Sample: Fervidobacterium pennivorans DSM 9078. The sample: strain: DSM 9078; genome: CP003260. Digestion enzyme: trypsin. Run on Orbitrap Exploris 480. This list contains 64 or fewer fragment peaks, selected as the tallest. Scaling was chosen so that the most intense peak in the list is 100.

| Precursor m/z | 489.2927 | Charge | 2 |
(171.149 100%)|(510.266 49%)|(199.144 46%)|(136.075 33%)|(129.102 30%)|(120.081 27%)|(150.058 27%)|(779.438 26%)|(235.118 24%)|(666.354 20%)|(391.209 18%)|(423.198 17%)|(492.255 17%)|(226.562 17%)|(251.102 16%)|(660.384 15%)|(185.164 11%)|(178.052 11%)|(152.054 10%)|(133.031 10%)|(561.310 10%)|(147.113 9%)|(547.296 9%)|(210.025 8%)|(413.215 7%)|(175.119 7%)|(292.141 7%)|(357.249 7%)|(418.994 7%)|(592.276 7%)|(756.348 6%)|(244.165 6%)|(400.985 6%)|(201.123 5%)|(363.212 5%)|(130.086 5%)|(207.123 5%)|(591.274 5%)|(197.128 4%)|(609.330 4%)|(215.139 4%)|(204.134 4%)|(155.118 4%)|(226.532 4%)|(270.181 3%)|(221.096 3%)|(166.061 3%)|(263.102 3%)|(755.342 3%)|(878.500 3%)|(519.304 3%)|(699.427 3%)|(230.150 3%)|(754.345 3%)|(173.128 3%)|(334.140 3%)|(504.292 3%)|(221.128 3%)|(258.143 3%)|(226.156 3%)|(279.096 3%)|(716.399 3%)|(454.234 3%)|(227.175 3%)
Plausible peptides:
#1 VVIGVPHGVT (99%)
Modifications: none; Precursor mass error: +0.3 ppm; Matched intensity: 42%; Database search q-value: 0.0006; Organism: Fervidobacterium pennivorans; Residues the ladder does not order: H7-T10
Peak assignments:
(171.149 100%) a2|(510.266 49%) y5|(199.144 46%) b2|(136.075 33%) ?|(129.102 30%) ?|(120.081 27%) ?|(150.058 27%) ?|(779.438 26%) y8|(235.118 24%) ?|(666.354 20%) y7|(391.209 18%) internal-GVPH|(423.198 17%) ?|(492.255 17%) y5-H2O|(226.562 17%) ?|(251.102 16%) ?|(660.384 15%) ?|(185.164 11%) ?|(178.052 11%) ?|(152.054 10%) ?|(133.031 10%) ?|(561.310 10%) ?|(147.113 9%) ?|(547.296 9%) ?|(210.025 8%) ?|(413.215 7%) y4|(175.119 7%) ?|(292.141 7%) internal-PHG|(357.249 7%) ?|(418.994 7%) ?|(592.276 7%) ?|(756.348 6%) ?|(244.165 6%) ?|(400.985 6%) ?|(201.123 5%) y2-H2O|(363.212 5%) ?|(130.086 5%) ?|(207.123 5%) ?|(591.274 5%) ?|(197.128 4%) ?|(609.330 4%) y6|(215.139 4%) ?|(204.134 4%) ?|(155.118 4%) ?|(226.532 4%) ?|(270.181 3%) internal-VIG|(221.096 3%) ?|(166.061 3%) ?|(263.102 3%) ?|(755.342 3%) ?|(878.500 3%) y9|(519.304 3%) ?|(699.427 3%) ?|(230.150 3%) ?|(754.345 3%) ?|(173.128 3%) ?|(334.140 3%) ?|(504.292 3%) ?|(221.128 3%) ?|(258.143 3%) y3-H2O|(226.156 3%) ?|(279.096 3%) ?|(716.399 3%) ?|(454.234 3%) ?|(227.175 3%) ?